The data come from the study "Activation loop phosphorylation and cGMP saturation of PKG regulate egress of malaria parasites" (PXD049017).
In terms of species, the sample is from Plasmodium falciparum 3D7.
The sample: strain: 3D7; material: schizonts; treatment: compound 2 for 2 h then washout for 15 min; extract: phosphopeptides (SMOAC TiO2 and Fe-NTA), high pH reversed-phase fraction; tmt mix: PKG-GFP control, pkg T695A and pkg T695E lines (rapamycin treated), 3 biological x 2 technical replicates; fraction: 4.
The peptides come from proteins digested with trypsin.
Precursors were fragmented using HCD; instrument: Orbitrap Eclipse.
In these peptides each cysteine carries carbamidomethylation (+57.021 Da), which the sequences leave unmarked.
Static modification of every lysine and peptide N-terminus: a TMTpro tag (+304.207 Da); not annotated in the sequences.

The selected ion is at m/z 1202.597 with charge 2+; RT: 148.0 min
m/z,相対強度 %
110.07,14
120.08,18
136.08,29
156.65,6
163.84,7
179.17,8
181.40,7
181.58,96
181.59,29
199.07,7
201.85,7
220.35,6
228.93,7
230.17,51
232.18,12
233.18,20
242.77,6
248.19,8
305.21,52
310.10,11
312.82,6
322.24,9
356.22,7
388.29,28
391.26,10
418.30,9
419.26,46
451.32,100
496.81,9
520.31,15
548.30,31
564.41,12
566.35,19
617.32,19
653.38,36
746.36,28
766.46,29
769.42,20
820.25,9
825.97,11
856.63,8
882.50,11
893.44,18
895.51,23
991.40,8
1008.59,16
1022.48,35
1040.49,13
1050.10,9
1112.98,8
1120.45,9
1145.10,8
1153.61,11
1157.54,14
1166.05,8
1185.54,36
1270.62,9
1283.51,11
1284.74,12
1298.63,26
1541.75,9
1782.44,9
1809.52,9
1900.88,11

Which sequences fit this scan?
NES[Phospho]EFEYLLELSDK
How sure: very strong

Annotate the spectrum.
451.32: y1; 305.21: intact tag; 419.26: b1; 1185.54: b7-H3PO4; 653.38: y3; 1022.48: b6-H3PO4; 548.30: b2; 136.08: imm Y; 766.46: y4; 746.36: b4-H3PO4; 1298.63: b8-H3PO4; 895.51: y5; 566.35: y2; 617.32: b3-H3PO4; 893.44: b5-H3PO4; 120.08: imm F; 1008.59: y6; 520.31: a2; 1284.74: y8; 1283.51: b7; 1153.61: precursor-H3PO4²⁺; 391.26: a1; 1120.45: b6; 991.40: b5; 356.22: int LLE